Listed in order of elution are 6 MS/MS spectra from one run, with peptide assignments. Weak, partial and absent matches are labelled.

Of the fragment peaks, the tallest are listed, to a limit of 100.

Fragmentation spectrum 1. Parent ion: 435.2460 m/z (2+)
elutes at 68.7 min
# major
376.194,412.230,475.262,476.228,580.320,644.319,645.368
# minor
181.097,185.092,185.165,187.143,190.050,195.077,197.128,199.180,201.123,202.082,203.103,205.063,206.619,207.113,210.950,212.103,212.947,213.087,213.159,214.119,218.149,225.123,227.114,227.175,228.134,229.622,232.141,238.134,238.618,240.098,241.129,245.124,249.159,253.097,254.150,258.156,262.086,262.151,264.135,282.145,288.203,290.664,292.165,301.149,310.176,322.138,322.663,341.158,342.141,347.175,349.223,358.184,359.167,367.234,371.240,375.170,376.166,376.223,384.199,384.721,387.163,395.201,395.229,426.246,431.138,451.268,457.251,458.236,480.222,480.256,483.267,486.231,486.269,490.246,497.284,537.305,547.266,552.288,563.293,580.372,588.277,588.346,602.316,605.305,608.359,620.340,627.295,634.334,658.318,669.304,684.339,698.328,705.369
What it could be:
1. [-18.0106]-ELGLVNSR, 0.70
2. something unlisted, 0.30
Matched peaks: {"185.165": "int LV-CO", "197.128": "a2", "202.082": "int NS", "207.113": "b2-H2O", "213.159": "int LV", "214.119": "int VN", "225.123": "b2", "229.622": "y4-NH3 2+", "238.134": "y4 2+", "245.124": "y2-NH3", "254.150": "a3", "262.151": "y2", "264.135": "b3-H2O", "282.145": "b3", "301.149": "int VNS", "358.184": "y3-H2O", "359.167": "y3-NH3", "367.234": "a4", "376.194": "y3", "395.229": "b4", "457.251": "y4-H2O", "458.236": "y4-NH3", "475.262": "y4", "588.346": "y5", "645.368": "y6"}

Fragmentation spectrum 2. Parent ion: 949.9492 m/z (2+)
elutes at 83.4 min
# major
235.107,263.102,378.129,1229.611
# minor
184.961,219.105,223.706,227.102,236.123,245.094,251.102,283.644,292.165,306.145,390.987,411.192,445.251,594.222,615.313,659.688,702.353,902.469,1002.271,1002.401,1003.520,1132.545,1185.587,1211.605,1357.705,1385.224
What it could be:
1. DFDYKPETTVQEGVNR isolated at M+1, 0.99
PTMs: none | Calculated monoisotopic mass: 1896.8854 Da
Matched peaks: {"227.102": "int PE", "235.107": "a2", "245.094": "b2-H2O", "263.102": "b2", "292.165": "int YK", "378.129": "b3", "445.251": "y4", "615.313": "y11 2+", "702.353": "y6", "902.469": "y8", "1003.520": "y9", "1211.605": "y11-H2O", "1229.611": "y11", "1357.705": "y12"}

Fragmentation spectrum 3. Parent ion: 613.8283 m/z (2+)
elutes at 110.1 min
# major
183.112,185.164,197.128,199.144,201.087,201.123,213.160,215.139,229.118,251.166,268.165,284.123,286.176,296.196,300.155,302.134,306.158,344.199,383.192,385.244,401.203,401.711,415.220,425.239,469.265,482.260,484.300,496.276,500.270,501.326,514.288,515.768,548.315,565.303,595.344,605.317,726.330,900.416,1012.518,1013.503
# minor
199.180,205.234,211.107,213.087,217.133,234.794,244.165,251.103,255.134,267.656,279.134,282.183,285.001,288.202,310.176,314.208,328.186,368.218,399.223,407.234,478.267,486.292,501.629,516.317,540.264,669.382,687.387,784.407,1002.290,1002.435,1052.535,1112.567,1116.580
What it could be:
1. PVLDDADGRLR, 0.99
PTMs: none | Calculated monoisotopic mass: 1225.6415 Da | Error: +0.4 ppm
Matched peaks: {"197.128": "b2", "288.202": "y2", "328.186": "int VLD", "344.199": "y6 2+", "401.711": "y7 2+", "425.239": "b4", "484.300": "y4-NH3", "501.326": "y4", "515.768": "y9 2+", "540.264": "b5", "565.303": "y10 2+", "605.317": "precursor-NH3 2+", "669.382": "y6-H2O", "687.387": "y6", "726.330": "b7", "784.407": "y7-H2O", "900.416": "y8-NH3", "1012.518": "y9-H2O", "1013.503": "y9-NH3", "1052.535": "b10", "1112.567": "y10-NH3"}

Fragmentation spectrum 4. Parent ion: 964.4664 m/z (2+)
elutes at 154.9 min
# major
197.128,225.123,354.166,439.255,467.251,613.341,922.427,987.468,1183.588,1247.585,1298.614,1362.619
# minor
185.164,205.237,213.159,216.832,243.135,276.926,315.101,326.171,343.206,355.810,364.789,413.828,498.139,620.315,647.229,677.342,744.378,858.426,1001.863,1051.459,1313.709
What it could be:
1. [-18.0106]-EIELVDPVENMGAQM[+15.9949]VR, 0.70
2. something unlisted, 0.30
Matched peaks: {"185.164": "int LV-CO", "197.128": "a2", "213.159": "int LV", "225.123": "b2", "243.135": "int IE", "326.171": "a3", "354.166": "b3", "439.255": "a4", "467.251": "b4", "613.341": "y6-CH4SO", "620.315": "y5", "677.342": "y6", "744.378": "y7-CH4SO", "858.426": "y8-CH4SO", "922.427": "y8", "987.468": "y9-CH4SO", "1051.459": "y9", "1183.588": "y11-CH4SO", "1247.585": "y11", "1298.614": "y12-CH4SO", "1362.619": "y12"}

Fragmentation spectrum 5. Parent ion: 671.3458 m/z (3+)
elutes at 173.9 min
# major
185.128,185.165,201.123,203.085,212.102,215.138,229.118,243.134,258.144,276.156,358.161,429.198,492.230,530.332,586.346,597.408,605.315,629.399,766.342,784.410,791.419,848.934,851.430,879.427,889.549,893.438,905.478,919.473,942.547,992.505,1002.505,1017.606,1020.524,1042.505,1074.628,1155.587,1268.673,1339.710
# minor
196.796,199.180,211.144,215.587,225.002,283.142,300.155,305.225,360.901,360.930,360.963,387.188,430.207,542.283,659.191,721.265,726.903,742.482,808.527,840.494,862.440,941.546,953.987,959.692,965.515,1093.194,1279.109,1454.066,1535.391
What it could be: no peptide assigned

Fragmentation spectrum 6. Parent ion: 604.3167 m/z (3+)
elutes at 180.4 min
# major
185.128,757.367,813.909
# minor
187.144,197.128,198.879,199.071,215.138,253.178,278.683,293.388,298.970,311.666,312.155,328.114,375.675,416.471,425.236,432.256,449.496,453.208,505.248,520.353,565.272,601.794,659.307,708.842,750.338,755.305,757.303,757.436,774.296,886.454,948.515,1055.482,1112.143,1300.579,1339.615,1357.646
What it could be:
1. ALIPVDLFGLPAEYDR plus a sodium ion in place of a proton (+21.982 Da), site not determined, 0.40
2. something unlisted, 0.60
Matched peaks: {"185.128": "b2", "197.128": "int PV", "375.675": "y6 2+", "453.208": "y3", "505.248": "y13 3+", "659.307": "y11 2+", "708.842": "y12 2+", "750.338": "y6", "757.367": "y13 2+", "813.909": "y14 2+", "948.515": "b9", "1300.579": "y11-NH3"}

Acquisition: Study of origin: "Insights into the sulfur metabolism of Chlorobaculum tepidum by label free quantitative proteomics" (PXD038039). Sample origin: Chlorobaculum tepidum TLS. Recorded for this sample: material: whole cell lysate; time: 40 hours post incubation. Cleavage enzyme: trypsin. The spectra were recorded with HCD fragmentation.